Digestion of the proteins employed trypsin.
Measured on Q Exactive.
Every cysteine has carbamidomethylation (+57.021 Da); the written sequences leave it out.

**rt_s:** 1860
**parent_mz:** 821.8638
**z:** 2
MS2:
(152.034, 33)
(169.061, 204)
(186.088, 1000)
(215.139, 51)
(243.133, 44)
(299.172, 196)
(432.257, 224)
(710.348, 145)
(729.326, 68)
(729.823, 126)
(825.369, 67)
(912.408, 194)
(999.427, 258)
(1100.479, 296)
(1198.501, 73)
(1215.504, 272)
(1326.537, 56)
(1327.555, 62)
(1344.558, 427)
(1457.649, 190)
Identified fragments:
169.061,b2-NH3
186.088,b2
215.139,internal-IE-CO
243.133,internal-IE
299.172,b3
432.257,y3
710.348,y5
729.326,y12²⁺
825.369,y6
912.408,y7
1100.479,y9
1198.501,y10-NH3
1215.504,y10
1326.537,y11-H2O
1344.558,y11
1457.649,y12
Putative peptide: GQIEDTSSDYDREK (0.99)
PTMs: none
Formula: C66H103N19O30
Share of listed intensity explained: 88%
Precursor neutral mass: 1641.713 Da
Residues whose order the peaks leave open: G1-Q2, T6-S7, Y10-D11, R12-K14